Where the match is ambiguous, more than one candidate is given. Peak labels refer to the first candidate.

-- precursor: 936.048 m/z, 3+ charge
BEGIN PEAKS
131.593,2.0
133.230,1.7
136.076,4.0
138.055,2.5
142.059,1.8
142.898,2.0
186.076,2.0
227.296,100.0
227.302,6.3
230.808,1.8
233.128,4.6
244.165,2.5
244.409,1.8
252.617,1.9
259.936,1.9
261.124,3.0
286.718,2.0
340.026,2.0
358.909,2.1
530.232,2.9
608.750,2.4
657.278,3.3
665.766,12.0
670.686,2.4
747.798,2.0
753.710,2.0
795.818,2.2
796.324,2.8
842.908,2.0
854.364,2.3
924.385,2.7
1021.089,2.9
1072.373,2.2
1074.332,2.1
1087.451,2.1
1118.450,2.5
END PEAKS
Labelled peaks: y12++ = 665.766 | Imm-Y = 136.076 | b10++ = 657.278 | y14++ iso1 = 796.324 | b7+ = 924.385 | y10+ = 1118.450 | y2+ = 244.165 | b9++ = 608.750 | y14++ = 795.818 | b8+ = 1087.451
What it could be:
1. YNM(+15.99)RVEDYEPYPDDGM(+15.99)GYGDYPK | fairly high, 90%
PTMs: oxidation on M3 and oxidation on M16 | Elemental formula: C123H168N28O44S2 | Theoretical neutral mass: 2805.1211 Da | Matched intensity: 19% | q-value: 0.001 | Observed mass: 2805.122 Da

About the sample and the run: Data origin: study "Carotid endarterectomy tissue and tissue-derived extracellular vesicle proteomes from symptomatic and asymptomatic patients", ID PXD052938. Sample source (organism): Homo sapiens. The proteins had been digested by trypsin. Instrument: Orbitrap Exploris 480, HCD.